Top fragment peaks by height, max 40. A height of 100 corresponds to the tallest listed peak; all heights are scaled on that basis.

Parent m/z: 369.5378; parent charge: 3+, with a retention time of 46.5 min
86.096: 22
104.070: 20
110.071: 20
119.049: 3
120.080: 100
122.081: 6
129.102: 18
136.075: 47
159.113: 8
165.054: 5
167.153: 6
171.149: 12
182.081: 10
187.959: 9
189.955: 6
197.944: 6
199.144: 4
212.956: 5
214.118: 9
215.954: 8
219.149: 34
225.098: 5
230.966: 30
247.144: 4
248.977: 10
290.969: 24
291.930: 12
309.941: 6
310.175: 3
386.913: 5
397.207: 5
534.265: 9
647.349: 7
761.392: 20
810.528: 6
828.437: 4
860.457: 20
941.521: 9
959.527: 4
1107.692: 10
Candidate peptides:
#1 FVVNLHSKY	0.99
Modifications: none | Formula: C53H79N13O13 | Calculated mass: 1105.5920 Da | Error: -0.4 ppm | Backbone bonds with an ion: 8 of 8 | Protein match: Centromere protein M (CENPM, Q9NSP4) | Residues: 68-76 | Species: Homo sapiens | Observed mass: 1105.592 Da | Order taken from the database: none
Annotated peaks: 86.096 [Imm-L/I] | 110.071 [Imm-H] | 120.080 [Imm-F] | 136.075 [Imm-Y] | 171.149 [internal VV-28] | 182.081 [y1] | 199.144 [internal VV] | 214.118 [internal VN] | 219.149 [a2] | 225.098 [internal HS] | 247.144 [b2] | 310.175 [y2] | 397.207 [y3] | 534.265 [y4] | 647.349 [y5] | 761.392 [y6] | 860.457 [y7] | 941.521 [y8-18] | 959.527 [y8]

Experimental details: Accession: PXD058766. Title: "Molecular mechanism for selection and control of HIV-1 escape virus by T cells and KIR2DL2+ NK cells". The study covers Homo sapiens and Human immunodeficiency virus 1. The sample: strain: CD4.221-C*12:02; material: B lymphoblastoid cells; treatment: HIV-1 NL4-3 infection; genotype: virus wild type; time: 3 days post infection; extract: HLA class I peptides (W6/32 immunoprecipitation); fraction: odd fraction pool. A protease was not used on the sample before the peptides were measured. MS/MS acquired on Q Exactive HF.